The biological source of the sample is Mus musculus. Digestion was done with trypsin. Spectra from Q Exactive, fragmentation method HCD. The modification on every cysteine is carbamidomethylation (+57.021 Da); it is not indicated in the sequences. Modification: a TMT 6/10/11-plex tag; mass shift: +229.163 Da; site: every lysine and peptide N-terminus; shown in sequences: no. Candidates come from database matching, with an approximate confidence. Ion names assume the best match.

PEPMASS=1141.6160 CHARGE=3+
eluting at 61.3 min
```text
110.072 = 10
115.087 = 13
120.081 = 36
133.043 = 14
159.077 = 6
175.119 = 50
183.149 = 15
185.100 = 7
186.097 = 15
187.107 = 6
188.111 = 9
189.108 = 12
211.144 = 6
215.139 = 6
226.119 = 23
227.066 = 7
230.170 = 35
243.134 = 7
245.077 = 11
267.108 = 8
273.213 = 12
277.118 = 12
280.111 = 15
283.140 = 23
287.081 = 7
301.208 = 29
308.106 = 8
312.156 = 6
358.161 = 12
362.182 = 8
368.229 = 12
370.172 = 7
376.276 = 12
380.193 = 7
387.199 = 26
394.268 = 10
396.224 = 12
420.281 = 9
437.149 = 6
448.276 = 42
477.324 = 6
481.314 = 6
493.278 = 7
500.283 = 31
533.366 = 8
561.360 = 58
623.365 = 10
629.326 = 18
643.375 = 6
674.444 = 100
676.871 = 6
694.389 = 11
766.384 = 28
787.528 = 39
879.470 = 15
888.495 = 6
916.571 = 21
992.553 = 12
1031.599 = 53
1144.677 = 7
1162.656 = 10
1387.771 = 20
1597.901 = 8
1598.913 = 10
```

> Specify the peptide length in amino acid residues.
28 residues in total.

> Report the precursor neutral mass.
Evaluating 3 × (m/z − 1.00728) gives 3421.826 Da.

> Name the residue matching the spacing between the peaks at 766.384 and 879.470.
Taking the difference yields 113.086, in agreement with leucine or isoleucine (L/I), residue mass 113.084.

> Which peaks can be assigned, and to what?
- y1 +R, 175.12
- y3 +PD, 387.20
- y4 +L, 500.28
- y5 +E, 629.33
- y6 +H, 766.38
- y7 +L, 879.47
- y8 +L, 992.55
- y10 +GL, 1162.66
- y12 +PQ, 1387.77
- y12++, 694.39
- y14 +PL, 1597.90
- b1 +A, 301.21
- b2 +F, 448.28
- b3 +L, 561.36
- b4 +L, 674.44
- b5 +I, 787.53
- b6 +E, 916.57
- b7 +D, 1031.60
- b8 +L, 1144.68
- y3-NH3, 370.17
- y3-H2O++, 185.10
- a1, 273.21
- a2, 420.28
- a3, 533.37
- int(TG), 159.08
- int(PL-CO), 183.15
- int(PL), 211.14
- int(LT), 215.14
- int(PQ), 226.12
- int(ED-H2O), 227.07
- int(IE), 243.13
- int(ED), 245.08
- int(HE), 267.11
- int(FE), 277.12
- int(CF-CO), 280.11
- int(PQG), 283.14
- int(CF), 308.11
- int(IED), 358.16
- int(LHE-H2O), 362.18
- int(LHE), 380.19
- int(LPQG), 396.22
- int(CFE), 437.15
- int(LLHE), 493.28
- imm. H, 110.07
- imm. F, 120.08
- imm. C(cam), 133.04
- whole tag, 230.17
- y14 isotope, 1598.91

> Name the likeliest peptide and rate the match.
- AFLLIEDLTGSCFEPLPQGLLLHELPDR, 99%

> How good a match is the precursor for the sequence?
We calculate m/z 1141.6126, so the error is +3.0 ppm.